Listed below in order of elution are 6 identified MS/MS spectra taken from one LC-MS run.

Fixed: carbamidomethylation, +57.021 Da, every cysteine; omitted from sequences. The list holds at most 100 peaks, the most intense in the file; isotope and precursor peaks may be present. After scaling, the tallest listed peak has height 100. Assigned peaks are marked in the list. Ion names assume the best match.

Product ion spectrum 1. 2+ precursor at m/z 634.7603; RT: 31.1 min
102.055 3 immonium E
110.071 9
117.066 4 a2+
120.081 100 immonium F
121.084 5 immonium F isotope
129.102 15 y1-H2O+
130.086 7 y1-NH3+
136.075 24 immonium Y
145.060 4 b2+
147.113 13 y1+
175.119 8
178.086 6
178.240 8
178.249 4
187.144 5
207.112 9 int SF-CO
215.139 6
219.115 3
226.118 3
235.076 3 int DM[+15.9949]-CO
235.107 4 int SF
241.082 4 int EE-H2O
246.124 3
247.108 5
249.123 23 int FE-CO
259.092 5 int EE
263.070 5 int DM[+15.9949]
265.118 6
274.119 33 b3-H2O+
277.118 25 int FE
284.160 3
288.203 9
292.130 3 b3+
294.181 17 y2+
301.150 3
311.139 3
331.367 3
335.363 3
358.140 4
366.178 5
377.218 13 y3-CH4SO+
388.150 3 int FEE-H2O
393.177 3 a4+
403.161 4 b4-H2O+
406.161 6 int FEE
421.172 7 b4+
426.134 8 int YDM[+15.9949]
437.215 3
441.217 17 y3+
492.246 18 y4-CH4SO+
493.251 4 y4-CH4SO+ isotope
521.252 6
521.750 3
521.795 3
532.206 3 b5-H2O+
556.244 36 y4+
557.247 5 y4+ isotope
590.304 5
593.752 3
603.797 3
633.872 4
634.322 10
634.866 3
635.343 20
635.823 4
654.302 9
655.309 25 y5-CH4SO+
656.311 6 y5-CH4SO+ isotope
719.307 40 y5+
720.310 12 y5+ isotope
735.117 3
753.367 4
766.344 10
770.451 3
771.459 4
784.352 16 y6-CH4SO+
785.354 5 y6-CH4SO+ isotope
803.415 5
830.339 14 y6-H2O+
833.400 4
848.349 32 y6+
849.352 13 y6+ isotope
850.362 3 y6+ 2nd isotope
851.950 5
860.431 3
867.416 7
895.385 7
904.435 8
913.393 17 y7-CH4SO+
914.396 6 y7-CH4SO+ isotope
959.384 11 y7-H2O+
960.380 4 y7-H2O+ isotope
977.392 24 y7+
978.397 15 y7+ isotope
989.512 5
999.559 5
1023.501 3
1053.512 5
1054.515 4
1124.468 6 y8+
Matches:
  GSFEEYDM[+15.9949]FK | confident
Modifications: oxidation on M8 | Formula: C57H77N11O20S | Calculated monoisotopic mass: 1267.5067 Da | Mass error: -0.5 ppm | Neutral mass: 1267.506 Da

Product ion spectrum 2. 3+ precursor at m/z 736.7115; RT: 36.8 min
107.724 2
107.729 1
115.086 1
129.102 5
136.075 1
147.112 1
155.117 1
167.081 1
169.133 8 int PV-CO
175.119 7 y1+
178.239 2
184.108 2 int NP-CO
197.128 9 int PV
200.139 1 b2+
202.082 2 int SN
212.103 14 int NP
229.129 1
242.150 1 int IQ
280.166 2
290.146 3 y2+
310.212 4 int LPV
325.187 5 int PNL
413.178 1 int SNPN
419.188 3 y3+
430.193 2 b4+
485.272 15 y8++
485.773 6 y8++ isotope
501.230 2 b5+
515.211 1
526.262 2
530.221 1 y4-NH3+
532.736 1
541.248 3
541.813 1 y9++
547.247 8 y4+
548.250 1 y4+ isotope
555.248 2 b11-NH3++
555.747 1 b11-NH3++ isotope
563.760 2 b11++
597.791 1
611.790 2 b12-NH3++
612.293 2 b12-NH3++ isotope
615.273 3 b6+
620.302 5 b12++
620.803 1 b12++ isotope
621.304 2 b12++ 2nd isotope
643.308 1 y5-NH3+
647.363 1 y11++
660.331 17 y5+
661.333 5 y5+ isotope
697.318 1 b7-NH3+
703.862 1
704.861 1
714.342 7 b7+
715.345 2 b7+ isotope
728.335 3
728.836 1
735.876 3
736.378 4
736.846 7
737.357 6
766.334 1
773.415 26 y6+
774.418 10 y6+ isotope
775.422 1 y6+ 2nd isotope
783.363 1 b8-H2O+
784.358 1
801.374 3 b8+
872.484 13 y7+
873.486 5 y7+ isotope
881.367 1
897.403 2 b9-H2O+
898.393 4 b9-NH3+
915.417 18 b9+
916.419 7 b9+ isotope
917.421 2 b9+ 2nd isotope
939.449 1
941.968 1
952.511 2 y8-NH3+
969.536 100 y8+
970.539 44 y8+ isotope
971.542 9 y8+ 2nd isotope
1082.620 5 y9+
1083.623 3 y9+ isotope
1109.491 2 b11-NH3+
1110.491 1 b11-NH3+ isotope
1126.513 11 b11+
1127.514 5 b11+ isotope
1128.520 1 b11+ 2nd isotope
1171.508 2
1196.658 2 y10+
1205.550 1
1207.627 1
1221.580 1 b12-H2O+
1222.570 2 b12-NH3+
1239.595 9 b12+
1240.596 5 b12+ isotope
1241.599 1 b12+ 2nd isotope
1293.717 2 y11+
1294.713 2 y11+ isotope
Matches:
  AKDDANVSNPNLPVIIQEDR | confident
Modifications: none | Formula: C93H154N28O34 | Calculated monoisotopic mass: 2207.1182 Da | Mass error: -2.5 ppm | Neutral mass: 2207.113 Da

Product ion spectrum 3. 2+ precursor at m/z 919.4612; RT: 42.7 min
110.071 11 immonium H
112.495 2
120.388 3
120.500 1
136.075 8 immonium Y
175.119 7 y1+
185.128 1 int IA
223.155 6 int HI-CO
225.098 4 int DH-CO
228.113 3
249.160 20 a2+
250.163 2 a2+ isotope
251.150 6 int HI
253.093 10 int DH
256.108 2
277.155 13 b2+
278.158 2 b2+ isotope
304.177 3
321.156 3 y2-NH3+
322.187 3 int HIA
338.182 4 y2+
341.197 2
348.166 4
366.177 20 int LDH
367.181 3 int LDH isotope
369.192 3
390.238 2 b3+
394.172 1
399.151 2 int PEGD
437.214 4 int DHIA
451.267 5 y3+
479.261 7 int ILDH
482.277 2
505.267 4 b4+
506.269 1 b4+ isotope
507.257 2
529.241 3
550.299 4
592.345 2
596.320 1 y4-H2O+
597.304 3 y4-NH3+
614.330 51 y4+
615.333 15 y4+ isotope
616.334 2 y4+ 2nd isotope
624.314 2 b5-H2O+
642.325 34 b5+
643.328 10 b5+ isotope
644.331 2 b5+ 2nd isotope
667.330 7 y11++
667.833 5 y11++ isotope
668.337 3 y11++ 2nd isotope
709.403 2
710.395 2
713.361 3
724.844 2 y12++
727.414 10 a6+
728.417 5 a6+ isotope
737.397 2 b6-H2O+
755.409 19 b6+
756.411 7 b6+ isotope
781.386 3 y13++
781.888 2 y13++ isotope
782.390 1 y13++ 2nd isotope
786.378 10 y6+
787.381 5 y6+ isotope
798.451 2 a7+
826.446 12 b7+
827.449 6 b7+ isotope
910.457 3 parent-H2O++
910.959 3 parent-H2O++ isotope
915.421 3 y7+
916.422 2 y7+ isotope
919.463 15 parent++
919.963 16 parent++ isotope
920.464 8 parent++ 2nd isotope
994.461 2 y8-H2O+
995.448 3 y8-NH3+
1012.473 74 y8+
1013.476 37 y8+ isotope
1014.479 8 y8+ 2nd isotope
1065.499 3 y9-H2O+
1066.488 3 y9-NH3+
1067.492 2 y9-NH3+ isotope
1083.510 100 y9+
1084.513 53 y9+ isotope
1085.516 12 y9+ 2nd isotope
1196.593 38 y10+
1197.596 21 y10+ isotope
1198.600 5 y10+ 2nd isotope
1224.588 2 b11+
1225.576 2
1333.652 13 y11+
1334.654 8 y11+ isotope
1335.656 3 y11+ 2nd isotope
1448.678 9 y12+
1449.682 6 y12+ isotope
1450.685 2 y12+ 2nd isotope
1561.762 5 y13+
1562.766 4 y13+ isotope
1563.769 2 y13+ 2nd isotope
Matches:
  YILDHIAPEGDYLYR | confident
Modifications: none | Formula: C86H124N20O25 | Calculated monoisotopic mass: 1836.9046 Da | Mass error: +1.7 ppm | Neutral mass: 1836.908 Da

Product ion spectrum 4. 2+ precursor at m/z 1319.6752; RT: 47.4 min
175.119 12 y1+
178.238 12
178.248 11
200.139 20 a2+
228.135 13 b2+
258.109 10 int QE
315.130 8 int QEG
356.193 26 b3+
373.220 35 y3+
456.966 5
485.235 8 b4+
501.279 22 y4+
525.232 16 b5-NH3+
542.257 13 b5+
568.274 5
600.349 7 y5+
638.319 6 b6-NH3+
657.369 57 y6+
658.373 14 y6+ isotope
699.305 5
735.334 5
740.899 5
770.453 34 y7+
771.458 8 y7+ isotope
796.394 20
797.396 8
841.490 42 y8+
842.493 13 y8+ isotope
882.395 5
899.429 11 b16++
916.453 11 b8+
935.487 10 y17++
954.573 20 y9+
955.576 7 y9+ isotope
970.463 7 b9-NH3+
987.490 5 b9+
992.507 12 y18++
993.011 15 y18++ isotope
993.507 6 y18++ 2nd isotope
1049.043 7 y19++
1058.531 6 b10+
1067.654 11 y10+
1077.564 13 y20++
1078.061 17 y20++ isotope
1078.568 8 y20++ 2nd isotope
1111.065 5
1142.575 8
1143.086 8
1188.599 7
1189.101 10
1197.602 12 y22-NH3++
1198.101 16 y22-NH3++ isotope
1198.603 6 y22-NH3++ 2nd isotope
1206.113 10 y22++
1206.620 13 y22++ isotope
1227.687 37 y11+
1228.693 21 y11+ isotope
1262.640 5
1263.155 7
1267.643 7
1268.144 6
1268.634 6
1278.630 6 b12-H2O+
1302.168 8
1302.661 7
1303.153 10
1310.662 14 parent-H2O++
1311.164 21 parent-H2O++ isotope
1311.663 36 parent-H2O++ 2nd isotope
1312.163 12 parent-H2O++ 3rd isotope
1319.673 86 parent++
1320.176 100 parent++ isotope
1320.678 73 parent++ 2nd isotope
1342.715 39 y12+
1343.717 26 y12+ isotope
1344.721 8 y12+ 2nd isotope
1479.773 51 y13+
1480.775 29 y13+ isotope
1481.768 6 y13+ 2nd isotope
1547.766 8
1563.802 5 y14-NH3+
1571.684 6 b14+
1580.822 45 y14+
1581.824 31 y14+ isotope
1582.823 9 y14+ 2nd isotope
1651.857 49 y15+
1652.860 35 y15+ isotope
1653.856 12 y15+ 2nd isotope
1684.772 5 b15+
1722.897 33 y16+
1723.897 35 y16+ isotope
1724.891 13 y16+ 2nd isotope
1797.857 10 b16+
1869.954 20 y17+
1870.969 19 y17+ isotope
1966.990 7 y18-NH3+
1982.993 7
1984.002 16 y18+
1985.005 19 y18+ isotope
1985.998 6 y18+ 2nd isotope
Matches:
  NIQEGLNFAATHDCLLALGVQPTR | confident
Modifications: only the fixed ones | Formula: C114H184N34O36S | Calculated monoisotopic mass: 2637.3333 Da | Mass error: +1.0 ppm | Neutral mass: 2637.336 Da

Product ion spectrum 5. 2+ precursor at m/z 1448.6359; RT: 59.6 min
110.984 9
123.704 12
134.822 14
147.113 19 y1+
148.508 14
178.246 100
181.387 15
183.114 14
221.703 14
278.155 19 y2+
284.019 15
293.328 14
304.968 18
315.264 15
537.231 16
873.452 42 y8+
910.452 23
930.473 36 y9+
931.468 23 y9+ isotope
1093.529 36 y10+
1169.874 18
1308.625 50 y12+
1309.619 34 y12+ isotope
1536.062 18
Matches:
  YFDCDM[+15.9949]NLVDWLSQYGPGNEVVMK | probable
Modifications: oxidation on M6 | Formula: C128H186N30O41S3 | Calculated monoisotopic mass: 2895.2554 Da | Mass error: +0.6 ppm | Neutral mass: 2895.257 Da

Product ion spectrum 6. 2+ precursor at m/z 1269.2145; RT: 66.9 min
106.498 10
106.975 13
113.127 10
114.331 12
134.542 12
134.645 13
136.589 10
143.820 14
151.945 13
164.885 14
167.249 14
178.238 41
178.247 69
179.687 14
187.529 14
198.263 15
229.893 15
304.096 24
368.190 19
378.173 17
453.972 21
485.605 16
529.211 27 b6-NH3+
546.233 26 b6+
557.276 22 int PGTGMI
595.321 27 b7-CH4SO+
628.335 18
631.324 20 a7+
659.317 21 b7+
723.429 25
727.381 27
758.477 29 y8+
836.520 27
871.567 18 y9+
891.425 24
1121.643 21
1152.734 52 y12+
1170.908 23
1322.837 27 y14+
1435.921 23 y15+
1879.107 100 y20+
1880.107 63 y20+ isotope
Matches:
  NAM[+15.9949]GVGIPGTGMIGLPIAISLGALIGK | probable
Modifications: oxidation on M3 | Formula: C113H197N29O32S2 | Calculated monoisotopic mass: 2536.4121 Da | Mass error: +0.9 ppm | Neutral mass: 2536.414 Da

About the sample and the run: Sample: Prevotella intermedia ATCC 25611 = DSM 20706. Conditions of this sample: strain: ATCC 25611. enzyme=trypsin. Instrument: Orbitrap Fusion Lumos; fragmentation: HCD.